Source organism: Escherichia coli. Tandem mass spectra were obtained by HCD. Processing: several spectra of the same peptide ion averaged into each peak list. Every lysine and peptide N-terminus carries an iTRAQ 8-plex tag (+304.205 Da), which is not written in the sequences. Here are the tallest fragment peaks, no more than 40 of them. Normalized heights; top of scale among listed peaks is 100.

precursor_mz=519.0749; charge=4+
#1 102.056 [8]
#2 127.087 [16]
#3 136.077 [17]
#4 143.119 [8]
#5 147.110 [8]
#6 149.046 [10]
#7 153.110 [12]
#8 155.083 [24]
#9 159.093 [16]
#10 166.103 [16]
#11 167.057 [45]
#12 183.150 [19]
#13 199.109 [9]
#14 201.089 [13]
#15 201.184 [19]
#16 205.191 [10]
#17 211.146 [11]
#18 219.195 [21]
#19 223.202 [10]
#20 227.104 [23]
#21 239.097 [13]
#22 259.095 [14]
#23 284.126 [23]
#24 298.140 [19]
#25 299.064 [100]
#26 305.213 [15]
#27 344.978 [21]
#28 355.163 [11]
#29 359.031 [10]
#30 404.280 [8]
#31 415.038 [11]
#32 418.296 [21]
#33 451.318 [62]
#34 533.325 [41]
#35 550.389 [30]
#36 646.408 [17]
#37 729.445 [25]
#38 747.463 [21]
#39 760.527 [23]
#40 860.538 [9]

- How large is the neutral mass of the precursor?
  2072.270 Da, which is the difference m/z − 1.00728 multiplied by 4.

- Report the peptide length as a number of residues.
  Residues: 14.

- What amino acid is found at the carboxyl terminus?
  K = lysine.

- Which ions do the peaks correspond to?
  451.318 y1 +K | 550.389 y2 +V | 760.527 y4 +PL | 418.296 b1 +I | 533.325 b2 +D | 646.408 b3 +L | 747.463 b4 +T | 860.538 b5 +I | 729.445 b4-H2O | 284.126 internal GPE | 298.140 internal PEA | 355.163 internal GPEA | 102.056 imm(E) | 305.213 cleaved tag

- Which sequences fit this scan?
  IDLTIVGPEAPLVK
Estimated probability: 99%

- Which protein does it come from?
  Phosphoribosylamine--glycine ligase (purD, P15640), residues 65 to 78.

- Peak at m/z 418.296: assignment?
  m/z 418.296 is assigned as b1, that is, the first residue (I), charge 1+.

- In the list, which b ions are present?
  b1, b2, b3, b4 and b5.